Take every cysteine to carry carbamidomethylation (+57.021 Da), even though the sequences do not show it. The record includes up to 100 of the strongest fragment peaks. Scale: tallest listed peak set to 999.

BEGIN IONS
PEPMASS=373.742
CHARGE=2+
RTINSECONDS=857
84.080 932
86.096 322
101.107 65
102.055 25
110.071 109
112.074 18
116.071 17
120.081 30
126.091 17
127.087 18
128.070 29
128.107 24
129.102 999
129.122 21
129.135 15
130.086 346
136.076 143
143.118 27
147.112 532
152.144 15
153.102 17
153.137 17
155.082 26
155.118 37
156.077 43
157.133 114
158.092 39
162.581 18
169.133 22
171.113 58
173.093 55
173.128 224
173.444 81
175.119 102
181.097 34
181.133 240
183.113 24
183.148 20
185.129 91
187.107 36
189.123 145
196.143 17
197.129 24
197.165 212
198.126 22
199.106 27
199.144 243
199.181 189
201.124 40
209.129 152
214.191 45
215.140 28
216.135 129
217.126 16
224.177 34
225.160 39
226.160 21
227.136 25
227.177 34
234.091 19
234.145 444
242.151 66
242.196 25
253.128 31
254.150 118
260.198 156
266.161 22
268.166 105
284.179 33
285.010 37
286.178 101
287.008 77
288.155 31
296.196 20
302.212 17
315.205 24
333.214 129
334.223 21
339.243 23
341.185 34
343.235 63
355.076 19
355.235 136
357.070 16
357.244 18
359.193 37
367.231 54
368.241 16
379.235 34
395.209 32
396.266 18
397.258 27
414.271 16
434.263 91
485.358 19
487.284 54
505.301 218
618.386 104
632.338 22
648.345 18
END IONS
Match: KIATVSK, firm, 99%
Formula: C33H63N9O10; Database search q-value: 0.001; Species: Fusobacterium nucleatum; Measured neutral mass: 745.469 Da
Fragment annotation: 84.080 is imm(K-NH3), 86.096 is imm(L/I), 101.107 is a1, 129.102 is y1-H2O, 130.086 is y1-NH3, 147.112 is y1, 214.191 is a2, 216.135 is y2-H2O, 224.177 is b2-H2O, 225.160 is b2-NH3, 234.145 is y2, 268.166 is internal-IAT-H2O, 286.178 is internal-IAT, 288.155 is internal-TVS, 296.196 is b3-NH3, 315.205 is y3-H2O, 333.214 is y3, 359.193 is internal-ATVS, 396.266 is b4-H2O, 414.271 is b4, 434.263 is y4, 487.284 is y5-H2O, 505.301 is y5, 618.386 is y6

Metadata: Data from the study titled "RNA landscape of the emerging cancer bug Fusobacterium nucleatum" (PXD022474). Biological source: Fusobacterium nucleatum subsp. nucleatum ATCC 23726. The peptides come from proteins digested with trypsin. Acquisition: HCD on Orbitrap Fusion.